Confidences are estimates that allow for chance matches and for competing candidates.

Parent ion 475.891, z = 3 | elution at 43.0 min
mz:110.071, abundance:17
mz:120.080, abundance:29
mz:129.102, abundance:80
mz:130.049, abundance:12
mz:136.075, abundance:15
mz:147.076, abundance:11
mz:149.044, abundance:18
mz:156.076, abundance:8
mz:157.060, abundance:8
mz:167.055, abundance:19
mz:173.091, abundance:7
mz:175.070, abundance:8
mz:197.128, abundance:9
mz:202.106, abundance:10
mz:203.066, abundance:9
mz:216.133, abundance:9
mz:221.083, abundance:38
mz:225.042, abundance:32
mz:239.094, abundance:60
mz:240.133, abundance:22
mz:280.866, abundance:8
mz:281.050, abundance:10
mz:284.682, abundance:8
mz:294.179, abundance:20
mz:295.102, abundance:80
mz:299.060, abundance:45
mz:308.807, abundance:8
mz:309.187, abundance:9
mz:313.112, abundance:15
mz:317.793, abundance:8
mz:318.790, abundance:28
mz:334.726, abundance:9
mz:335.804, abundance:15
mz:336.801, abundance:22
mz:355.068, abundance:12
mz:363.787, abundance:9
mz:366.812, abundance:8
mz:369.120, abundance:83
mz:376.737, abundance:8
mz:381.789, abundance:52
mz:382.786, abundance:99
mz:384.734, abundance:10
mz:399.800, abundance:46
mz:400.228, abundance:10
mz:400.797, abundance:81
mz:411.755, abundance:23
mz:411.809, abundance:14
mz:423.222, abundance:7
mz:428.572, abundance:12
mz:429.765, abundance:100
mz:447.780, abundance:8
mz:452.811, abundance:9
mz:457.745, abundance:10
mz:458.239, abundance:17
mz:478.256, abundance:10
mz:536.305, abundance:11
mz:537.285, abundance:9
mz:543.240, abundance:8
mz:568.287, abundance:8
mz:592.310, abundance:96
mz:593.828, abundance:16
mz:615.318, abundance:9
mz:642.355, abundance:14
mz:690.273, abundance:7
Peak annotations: 294.179: y2 +KF; 423.222: y3 +E; 536.305: y4 +I; 203.066: b2 +SD; 543.240: b5 +KPD; 690.273: b6 +M[+15.9949]; 175.070: a2; 120.080: imm F
Candidates, best first:
- SDKPDM[+15.9949]AEIEKF (0.90)
Explained intensity: 7%
Bond coverage: 6 of 11
Source protein: Thymosin beta-4 (TMSB4X, P62328)
Residues: 2-13
Organism: Homo sapiens
Precursor neutral mass: 1424.651 Da

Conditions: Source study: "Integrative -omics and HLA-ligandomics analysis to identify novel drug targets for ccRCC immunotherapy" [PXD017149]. Sample origin: Homo sapiens. Conditions of this sample: material: tumor tissue; clinical group: clear cell renal cell carcinoma; extract: HLA class II peptides (Tü39 and L243 immunoprecipitation). Measurement was carried out with no protease digestion. Fragmentation by HCD; spectra measured on LTQ Orbitrap.